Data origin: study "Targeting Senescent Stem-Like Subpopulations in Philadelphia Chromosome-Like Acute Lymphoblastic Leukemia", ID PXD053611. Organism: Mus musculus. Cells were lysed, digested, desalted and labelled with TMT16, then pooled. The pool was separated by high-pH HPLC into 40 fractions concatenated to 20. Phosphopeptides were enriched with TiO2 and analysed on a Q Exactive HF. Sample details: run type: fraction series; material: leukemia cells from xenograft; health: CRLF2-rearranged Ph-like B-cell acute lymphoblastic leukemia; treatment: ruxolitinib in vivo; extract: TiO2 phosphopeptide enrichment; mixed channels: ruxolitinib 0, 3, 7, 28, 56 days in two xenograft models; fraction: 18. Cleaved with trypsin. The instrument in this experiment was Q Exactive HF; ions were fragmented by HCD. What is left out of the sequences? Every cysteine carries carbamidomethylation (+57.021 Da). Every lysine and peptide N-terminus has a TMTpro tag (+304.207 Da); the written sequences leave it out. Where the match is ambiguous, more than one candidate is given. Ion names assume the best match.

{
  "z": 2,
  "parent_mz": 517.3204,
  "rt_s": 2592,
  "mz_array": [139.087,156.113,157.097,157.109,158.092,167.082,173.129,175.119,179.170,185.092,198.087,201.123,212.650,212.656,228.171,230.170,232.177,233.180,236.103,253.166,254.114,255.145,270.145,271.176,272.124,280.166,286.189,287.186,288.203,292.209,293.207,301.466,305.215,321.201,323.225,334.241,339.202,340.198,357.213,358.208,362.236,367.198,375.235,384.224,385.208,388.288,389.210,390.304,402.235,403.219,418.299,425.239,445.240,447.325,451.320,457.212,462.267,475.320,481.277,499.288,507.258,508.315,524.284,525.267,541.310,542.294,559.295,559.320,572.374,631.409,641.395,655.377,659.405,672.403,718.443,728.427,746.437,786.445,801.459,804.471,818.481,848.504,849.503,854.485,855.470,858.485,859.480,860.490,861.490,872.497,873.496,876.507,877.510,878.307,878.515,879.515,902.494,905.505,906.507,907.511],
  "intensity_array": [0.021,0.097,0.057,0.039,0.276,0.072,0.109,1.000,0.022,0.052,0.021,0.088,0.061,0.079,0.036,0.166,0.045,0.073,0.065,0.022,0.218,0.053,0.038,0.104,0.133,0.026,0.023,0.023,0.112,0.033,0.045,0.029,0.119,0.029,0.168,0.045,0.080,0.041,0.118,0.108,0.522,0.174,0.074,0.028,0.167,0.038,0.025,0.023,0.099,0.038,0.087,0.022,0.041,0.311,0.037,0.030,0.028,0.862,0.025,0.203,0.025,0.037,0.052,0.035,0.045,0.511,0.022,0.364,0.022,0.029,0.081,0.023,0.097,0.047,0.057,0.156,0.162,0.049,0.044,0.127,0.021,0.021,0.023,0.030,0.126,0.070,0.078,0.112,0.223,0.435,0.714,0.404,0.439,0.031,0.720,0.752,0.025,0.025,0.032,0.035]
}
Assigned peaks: 175.119 is y1 | 288.203 is y2 | 375.235 is y3 | 462.267 is y4 | 559.320 is y5 | 280.166 is y5++ | 672.403 is y6 | 362.236 is b1 | 475.320 is b2 | 572.374 is b3 | 659.405 is b4 | 746.437 is b5 | 157.109 is y1-H2O | 158.092 is y1-NH3 | 271.176 is y2-NH3 | 358.208 is y3-NH3 | 445.240 is y4-NH3 | 541.310 is y5-H2O | 542.294 is y5-NH3 | 655.377 is y6-NH3 | 641.395 is b4-H2O | 728.427 is b5-H2O | 334.241 is a1 | 447.325 is a2 | 631.409 is a4 | 718.443 is a5 | 508.315 is precursor-H2O++ | 254.114 is internal-PSS-H2O | 272.124 is internal-PSS | 385.208 is internal-IPSS | 305.215 is whole tag
Proposed sequence: GIPSSLR, 98%
Modifications: only the fixed ones
Calculated mass: 1032.6252 Da
Precursor error: +1.0 ppm
Share of listed intensity explained: 44%
Cleavages seen: 6 of 6
Species: Mus musculus
Order not shown by the fragments: none